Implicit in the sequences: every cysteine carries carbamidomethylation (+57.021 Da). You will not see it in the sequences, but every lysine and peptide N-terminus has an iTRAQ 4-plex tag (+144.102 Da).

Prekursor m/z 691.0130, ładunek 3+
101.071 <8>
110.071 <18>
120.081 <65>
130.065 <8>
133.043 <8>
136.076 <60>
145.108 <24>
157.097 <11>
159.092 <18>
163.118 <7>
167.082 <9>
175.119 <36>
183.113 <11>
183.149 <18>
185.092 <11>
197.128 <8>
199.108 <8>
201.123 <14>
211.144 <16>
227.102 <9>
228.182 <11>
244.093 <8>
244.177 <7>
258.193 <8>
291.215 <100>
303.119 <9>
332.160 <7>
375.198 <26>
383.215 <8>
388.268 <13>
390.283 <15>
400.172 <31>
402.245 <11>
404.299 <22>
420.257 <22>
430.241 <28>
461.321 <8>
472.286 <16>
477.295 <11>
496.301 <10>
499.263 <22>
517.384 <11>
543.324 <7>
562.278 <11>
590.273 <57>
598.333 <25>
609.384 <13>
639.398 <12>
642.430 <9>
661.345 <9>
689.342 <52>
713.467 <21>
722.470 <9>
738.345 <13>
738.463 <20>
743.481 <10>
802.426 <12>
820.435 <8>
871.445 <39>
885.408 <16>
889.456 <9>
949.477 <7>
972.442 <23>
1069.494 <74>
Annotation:
imm F 120.081
imm C(cam) 133.043
cleaved tag 145.108
y1 175.119
b1 244.177
internal PSF 332.160
y3 375.198
a3 402.245
b3 430.241
a4 562.278
b4 590.273
a5 661.345
b5 689.342
y6 738.345
b6 802.426
b7-H2O 871.445
y7 885.408
b7 889.456
y8 972.442
y9 1069.494
Ranking:
  VADCVISIPSFFTDAER: 0.99
Precursor mass error: -2.0 ppm
Share of listed intensity explained: 43%
Backbone bonds with an ion: 12 of 16
Source protein: Heat shock 70 kDa protein 4L (Hspa4l, P48722)
Residues: 137-153
Organism: Mus musculus
Measured neutral mass: 2070.017 Da
Specificity: one end was not made by the enzyme

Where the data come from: The sample under study is from Mus musculus. Conditions of this sample: material: sperm; itraq mix: Cmtm4 knockout and wild type. The enzyme used for digestion was trypsin. Mass spectrometer used: Q Exactive.